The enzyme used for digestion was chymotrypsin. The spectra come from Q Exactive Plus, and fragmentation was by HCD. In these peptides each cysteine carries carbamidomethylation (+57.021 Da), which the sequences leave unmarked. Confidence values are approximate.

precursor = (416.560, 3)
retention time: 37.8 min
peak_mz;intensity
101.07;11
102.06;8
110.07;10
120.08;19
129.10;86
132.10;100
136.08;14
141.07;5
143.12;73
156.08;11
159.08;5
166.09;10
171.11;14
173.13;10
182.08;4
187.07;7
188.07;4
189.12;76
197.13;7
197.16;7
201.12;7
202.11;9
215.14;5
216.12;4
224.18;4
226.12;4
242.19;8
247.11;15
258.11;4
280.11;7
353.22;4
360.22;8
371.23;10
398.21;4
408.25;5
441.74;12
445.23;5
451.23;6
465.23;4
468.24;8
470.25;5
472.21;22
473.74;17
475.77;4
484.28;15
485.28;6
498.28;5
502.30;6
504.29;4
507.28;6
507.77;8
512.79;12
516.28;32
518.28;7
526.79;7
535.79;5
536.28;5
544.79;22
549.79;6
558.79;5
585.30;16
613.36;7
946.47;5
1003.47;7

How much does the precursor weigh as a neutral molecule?
1246.658 Da, calculated as (m/z − 1.00728) × 3.

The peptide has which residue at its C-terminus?
Residue: leucine or isoleucine (L/I).

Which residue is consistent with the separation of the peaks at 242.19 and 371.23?
Subtraction gives 129.04, which matches the residue mass of glutamate (E) (129.04).

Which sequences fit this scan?
KLENKM[Oxidation]EGIGL, very high, 99%

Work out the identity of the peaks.
102.06 immonium E, 132.10 y1, 171.11 y2-18, 189.12 y2, 224.18 b2-18, 242.19 b2, 353.22 b3-18, 371.23 b3, 445.23 b7^2, 465.23 b8-17^2, 468.24 b4-17, 473.74 b8^2, 485.28 b4, 549.79 b10-18^2, 558.79 b10^2, 613.36 b5, 946.47 b8